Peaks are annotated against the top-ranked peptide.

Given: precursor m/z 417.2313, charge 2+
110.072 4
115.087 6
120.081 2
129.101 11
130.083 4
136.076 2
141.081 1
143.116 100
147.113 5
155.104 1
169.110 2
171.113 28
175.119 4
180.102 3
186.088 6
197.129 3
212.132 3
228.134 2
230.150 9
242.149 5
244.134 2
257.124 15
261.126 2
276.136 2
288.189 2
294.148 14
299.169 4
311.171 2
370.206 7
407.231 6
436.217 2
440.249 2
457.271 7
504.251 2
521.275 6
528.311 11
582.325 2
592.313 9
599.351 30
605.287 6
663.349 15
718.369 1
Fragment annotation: 147.11 is y1, 294.15 is y2, 407.23 is y3, 521.28 is y4, 592.31 is y5, 663.35 is y6, 171.11 is b2, 242.15 is b3, 129.10 is y1-H2O, 230.15 is y2-CH4SO, 276.14 is y2-H2O, 504.25 is y4-NH3, 528.31 is y5-CH4SO, 599.35 is y6-CH4SO, 143.12 is a2, 186.09 is internal AN, 228.13 is internal NL, 257.12 is internal AAN, 261.13 is internal LM[+15.9949], 299.17 is internal ANL, 370.21 is internal LAAN
Putative IDs:
1) GLAANLM[+15.9949]K, 0.99
Modified residues: oxidation on M7
Elemental formula: C35H64N10O11S
Calculated monoisotopic mass: 832.4477 Da
Precursor mass error: +0.4 ppm
Cleavages seen: 6 of 7
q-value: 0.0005
From protein: Fumarate hydratase class II (fumC, O69294)
Residues: 282-289
Protein's organism: Campylobacter jejuni
Stretches of unproven order: G1-L2

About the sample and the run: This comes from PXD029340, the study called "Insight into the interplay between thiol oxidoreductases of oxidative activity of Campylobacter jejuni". The specimen is from Campylobacter jejuni subsp. jejuni 81116. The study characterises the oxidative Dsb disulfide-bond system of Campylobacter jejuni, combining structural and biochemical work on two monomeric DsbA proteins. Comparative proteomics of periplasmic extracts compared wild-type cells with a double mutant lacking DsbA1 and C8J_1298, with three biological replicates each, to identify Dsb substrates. Experimental condition: strain: 81116; genome: CP000814; material: cells; extract: periplasmic proteins (osmotic shock, TCA precipitation); medium: BHI with 5% fetal bovine serum; time: 16-18 h; setting: microaerobic, 37 °C. The protease here was trypsin. The instrument in this experiment was Q Exactive.